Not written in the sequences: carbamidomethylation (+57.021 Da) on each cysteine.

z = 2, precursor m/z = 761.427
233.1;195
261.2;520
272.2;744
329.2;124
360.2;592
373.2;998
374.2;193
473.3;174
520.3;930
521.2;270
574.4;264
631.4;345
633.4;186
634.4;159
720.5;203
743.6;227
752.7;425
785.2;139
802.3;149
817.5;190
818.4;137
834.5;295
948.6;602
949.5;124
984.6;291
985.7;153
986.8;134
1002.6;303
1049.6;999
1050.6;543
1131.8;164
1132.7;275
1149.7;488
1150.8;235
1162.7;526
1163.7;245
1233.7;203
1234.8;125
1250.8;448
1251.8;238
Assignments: 272.2 y2 +PR; 373.2 y3 +T; 520.3 y4 +F; 633.4 y5 +I; 720.5 y6 +S; 834.5 y7 +N; 948.6 y8 +N; 1049.6 y9 +T; 1162.7 y10 +L; 631.4 y11++ +V; 261.2 b2 +FL; 360.2 b3 +V; 473.3 b4 +L; 574.4 b5 +T; 1002.6 b9; 1149.7 b10 +F; 1250.8 b11 +T; 817.5 y7-NH3; 984.6 b9-H2O; 1131.8 b10-H2O; 1132.7 b10-NH3; 1233.7 b11-NH3; 233.1 a2; 752.7 parent-H2O++; 374.2 y3 iso1; 521.2 y4 iso1; 949.5 y8 iso1; 985.7 b9-H2O iso1; 1050.6 y9 iso1; 1150.8 b10 iso1; 1163.7 y10 iso1; 1234.8 b11-NH3 iso1; 1251.8 b11 iso1
What it could be:
- FLVLTNNSIFTPR: confident
Formula: C71H112N18O19
Calculated mass: 1520.8351 Da
Share of listed intensity explained: 92%
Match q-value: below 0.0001
Protein's organism: Cutibacterium granulosum
Order not fixed by the main ion series: F1-L2, P12-R13

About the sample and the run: Material from Cutibacterium granulosum DSM 20700 was analysed. Proteins were digested with trypsin. Mass spectrometer: Orbitrap Fusion Lumos. Fragmentation method: CID. The fragment scans are low resolution (about ±0.5 m/z).